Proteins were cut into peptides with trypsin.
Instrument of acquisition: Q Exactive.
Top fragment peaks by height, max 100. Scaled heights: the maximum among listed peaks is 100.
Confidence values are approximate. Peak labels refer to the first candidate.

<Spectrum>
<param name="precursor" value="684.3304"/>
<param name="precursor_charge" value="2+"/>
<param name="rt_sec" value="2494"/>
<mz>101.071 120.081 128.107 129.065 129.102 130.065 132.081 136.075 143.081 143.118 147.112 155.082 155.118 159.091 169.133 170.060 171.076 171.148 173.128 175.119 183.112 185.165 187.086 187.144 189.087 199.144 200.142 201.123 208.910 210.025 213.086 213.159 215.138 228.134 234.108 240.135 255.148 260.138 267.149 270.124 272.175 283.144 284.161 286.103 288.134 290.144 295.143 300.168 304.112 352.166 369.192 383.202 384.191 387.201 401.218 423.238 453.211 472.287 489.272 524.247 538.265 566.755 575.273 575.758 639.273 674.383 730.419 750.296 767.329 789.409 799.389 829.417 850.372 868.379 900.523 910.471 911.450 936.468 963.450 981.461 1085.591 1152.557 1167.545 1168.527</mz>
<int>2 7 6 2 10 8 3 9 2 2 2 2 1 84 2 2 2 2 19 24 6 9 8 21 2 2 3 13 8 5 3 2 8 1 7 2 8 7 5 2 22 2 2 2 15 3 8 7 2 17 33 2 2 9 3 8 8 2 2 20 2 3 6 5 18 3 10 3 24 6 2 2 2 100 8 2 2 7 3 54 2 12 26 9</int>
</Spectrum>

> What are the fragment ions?
y1	175.119
y2	290.144
y3	453.211
y4	524.247
y5	639.273
y6	767.329
y7	868.379
y8	981.461
y9	1167.545
b2	201.123
b3	387.201
y6-17	750.296
y7-18	850.372
y8-18	963.450
y9-18^2	575.273
y9-17^2	575.758
b2-18	183.112
b3-18	369.192
a2	173.128
int(LT-28)	187.144
int(LT)	215.138
int(TW-28)	260.138
int(TW-18)	270.124
int(WL-28)	272.175
int(TW)	288.134
int(WL)	300.168
int(TWL)	401.218
imm. Q	101.071
imm. Y	136.075
imm. W	159.091

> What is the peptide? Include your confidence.
VTWLTQDAYDR 99%

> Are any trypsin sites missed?
None were missed.

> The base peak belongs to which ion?
m/z 868.379 is identified as y7, representing the last 7 residues (TQDAYDR), charge 1+.

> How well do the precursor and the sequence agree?
The calculated m/z comes out at 684.3331, for an error of -4.0 ppm.

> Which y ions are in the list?
y1, y2, y3, y4, y5, y6, y7, y8 and y9.